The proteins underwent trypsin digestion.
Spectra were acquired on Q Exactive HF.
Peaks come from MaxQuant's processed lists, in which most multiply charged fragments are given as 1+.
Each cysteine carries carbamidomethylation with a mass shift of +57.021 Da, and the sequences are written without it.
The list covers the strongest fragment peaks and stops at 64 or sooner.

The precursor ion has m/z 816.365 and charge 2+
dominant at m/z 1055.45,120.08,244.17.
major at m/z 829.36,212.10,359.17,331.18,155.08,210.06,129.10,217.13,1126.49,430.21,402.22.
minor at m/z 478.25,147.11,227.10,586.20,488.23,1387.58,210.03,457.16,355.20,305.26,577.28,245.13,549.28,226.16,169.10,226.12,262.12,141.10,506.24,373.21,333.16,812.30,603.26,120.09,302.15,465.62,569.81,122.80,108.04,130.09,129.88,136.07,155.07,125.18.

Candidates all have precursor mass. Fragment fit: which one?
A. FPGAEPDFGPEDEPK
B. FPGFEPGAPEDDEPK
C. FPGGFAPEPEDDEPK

FPGGFAPEPEDDEPK (C).

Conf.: very high, 99%
Peak assignments: immonium F = 120.08 | y1-H2O = 129.10 | y1-NH3 = 130.09 | int(AP-CO) = 141.10 | y1 = 147.11 | int(PG) = 155.08 | int(AP) = 169.10 | int(PGG) = 212.10 | a2 = 217.13 | y2-H2O = 226.16 | int(PE) = 227.10 | y2 = 244.17 | b2 = 245.13 | int(GGF) = 262.12 | b3 = 302.15 | a4 = 331.18 | int(GGFA) = 333.16 | y3-H2O = 355.20 | b4 = 359.17 | y3 = 373.21 | int(PGGFA) = 430.21 | int(PEDD) = 457.16 | a5 = 478.25 | y4 = 488.23 | b5 = 506.24 | a6 = 549.28 | b6 = 577.28 | int(PEDDE) = 586.20 | y5 = 603.26 | y7 = 829.36 | y9 = 1055.45 | y10 = 1126.49 | y13 = 1387.58